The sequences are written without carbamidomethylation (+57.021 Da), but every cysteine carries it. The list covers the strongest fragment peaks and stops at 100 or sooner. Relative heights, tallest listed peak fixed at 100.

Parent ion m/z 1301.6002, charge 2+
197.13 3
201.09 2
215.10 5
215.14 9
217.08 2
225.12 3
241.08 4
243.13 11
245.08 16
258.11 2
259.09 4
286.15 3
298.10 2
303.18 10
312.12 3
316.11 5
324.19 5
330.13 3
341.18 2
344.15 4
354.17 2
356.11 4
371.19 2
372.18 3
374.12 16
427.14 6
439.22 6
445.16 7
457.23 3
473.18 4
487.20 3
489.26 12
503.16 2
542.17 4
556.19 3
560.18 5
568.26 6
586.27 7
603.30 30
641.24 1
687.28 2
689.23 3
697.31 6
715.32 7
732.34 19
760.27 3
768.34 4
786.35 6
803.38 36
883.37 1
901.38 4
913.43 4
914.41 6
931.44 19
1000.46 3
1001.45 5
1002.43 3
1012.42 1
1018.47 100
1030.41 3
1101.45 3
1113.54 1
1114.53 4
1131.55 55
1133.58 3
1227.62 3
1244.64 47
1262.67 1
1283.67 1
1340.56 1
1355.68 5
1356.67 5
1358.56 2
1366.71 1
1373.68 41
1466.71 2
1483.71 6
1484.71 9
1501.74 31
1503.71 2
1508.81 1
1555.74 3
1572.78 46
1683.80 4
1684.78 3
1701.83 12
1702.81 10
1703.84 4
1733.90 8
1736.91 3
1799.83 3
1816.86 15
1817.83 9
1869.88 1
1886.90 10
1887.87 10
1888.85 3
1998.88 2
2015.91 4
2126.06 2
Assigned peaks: y2 = 303.18, y3 = 489.26, y4 = 603.30, y5 = 732.34, y6 = 803.38, y7 = 931.44, y8 = 1018.47, y9 = 1131.55, y10 = 1244.64, y11 = 1373.68, y12 = 1501.74, y13 = 1572.78, y14 = 1701.83, y15 = 1816.86, y16 = 1887.87, b2 = 243.13, b4 = 457.23, b5 = 586.27, b6 = 715.32, b7 = 786.35, b8 = 901.38, b9 = 1030.41, b10 = 1101.45, b12 = 1358.56, b16 = 1799.83, y2-NH3 = 286.15, y7-H2O = 913.43, y7-NH3 = 914.41, y8-H2O = 1000.46, y8-NH3 = 1001.45, y9-H2O = 1113.54, y9-NH3 = 1114.53, y10-NH3 = 1227.62, y11-H2O = 1355.68, y12-NH3 = 1484.71, y13-NH3 = 1555.74, y14-H2O = 1683.80, y14-NH3 = 1684.78, y16-H2O = 1869.88, b2-H2O = 225.12, b3-H2O = 324.19, b4-H2O = 439.22, b5-H2O = 568.26, b6-H2O = 697.31, b7-H2O = 768.34, b8-H2O = 883.37, b9-H2O = 1012.42, b12-H2O = 1340.56, a2 = 215.14, a9 = 1002.43, int(EA) = 201.09, int(VD) = 215.10, int(DE-CO) = 217.08, int(EE-H2O) = 241.08, int(DE) = 245.08, int(QE) = 258.11, int(EE) = 259.09, int(EAD-H2O) = 298.10, int(EEA-H2O) = 312.12, int(EAD) = 316.11, int(EEA) = 330.13, int(VDE) = 344.15, int(DEE-H2O) = 356.11, int(DEE) = 374.12, int(DEEA) = 445.16, y11-H2O isotope = 1356.67
Possible sequences:
  ELVDEEADEAQELLSQAENWQR (confidence 0.99)
Calculated mass: 2601.1831 Da | Mass error: +1.1 ppm | Share of listed intensity explained: 86% | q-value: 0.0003 | Protein: Laminin subunit alpha-4 (Lama4, P97927) | Position in protein: 434-455 | Organism: Mus musculus

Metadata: Sample origin: Mus musculus. Sample details: strain: C57BL/6; material: knee joint cartilage; health: osteoarthritis (anterior cruciate ligament transection). Proteins were proteolysed with trypsin. Instrument used: Q Exactive HF.